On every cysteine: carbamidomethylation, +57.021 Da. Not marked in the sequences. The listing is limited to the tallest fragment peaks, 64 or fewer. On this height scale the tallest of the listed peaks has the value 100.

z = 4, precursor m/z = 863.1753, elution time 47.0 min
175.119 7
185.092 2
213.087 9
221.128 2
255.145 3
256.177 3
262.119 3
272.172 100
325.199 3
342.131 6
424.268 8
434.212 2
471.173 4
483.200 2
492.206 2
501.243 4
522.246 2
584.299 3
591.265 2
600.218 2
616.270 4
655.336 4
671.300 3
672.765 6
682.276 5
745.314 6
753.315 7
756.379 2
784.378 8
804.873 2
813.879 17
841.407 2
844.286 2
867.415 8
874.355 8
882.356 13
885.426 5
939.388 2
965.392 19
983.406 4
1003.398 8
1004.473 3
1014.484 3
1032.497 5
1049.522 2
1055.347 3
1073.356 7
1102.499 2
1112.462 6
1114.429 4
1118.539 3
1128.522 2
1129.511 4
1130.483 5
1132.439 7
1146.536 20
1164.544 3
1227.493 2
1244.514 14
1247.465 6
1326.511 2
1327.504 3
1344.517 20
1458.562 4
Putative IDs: unassigned
Measured neutral mass: 3448.672 Da

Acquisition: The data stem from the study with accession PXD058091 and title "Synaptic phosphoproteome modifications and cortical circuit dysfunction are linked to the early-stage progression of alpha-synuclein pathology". Sampled organism(s): Mus musculus. Conditions of this sample: strain: C57; material: sensorimotor cortex homogenate; treatment: monomeric alpha-synuclein (control); time: 3 months post-injection; extract: phosphopeptide enrichment (PolyMAC). The protein sample was treated with trypsin for digestion. MS/MS on Orbitrap Fusion Lumos, fragmentation by HCD.